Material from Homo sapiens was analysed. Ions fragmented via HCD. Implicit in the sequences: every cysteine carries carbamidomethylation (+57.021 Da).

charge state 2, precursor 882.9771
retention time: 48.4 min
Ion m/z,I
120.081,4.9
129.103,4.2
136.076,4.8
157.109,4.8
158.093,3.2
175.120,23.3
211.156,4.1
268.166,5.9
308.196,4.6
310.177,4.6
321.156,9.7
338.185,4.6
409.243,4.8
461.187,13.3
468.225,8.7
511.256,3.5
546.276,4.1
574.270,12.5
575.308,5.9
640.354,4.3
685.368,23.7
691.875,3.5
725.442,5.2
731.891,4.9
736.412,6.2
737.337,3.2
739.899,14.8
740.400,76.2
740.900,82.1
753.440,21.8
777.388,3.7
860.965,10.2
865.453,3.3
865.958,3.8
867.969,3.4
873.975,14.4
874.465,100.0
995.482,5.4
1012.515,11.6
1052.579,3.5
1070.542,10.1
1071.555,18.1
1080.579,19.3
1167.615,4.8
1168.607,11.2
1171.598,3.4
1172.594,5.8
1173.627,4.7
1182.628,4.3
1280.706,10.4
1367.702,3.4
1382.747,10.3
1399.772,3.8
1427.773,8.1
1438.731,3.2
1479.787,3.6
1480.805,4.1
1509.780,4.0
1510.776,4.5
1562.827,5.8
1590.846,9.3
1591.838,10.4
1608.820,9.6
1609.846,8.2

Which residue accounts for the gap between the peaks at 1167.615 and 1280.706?
The match is leucine or isoleucine (L/I): gap 113.091, residue mass 113.084.

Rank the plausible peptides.
RVAAGQGLPTESLFYR (confidence 99%)

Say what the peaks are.
immonium F 120.081
immonium Y 136.076
y1-H2O 157.109
y1-NH3 158.093
y1 175.120
internal GLP 268.166
y2-NH3 321.156
y2 338.185
y3-NH3 468.225
internal SLFY 511.256
b12-H2O++ 575.308
b7 640.354
y5 685.368
a8 725.442
b8-NH3 736.412
b8 753.440
parent-H2O++ 873.975
parent-NH3++ 874.465
y8-NH3 995.482
y8 1012.515
b11 1080.579
b12 1167.615
y10 1182.628
b13 1280.706
y12 1367.702
a14 1399.772
b14 1427.773
y13 1438.731
y14 1509.780
y14 13C 1510.776
b15 1590.846
y15-NH3 1591.838
y15 1608.820

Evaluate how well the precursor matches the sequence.
The m/z calculates to 882.9732, so the error is +4.4 ppm.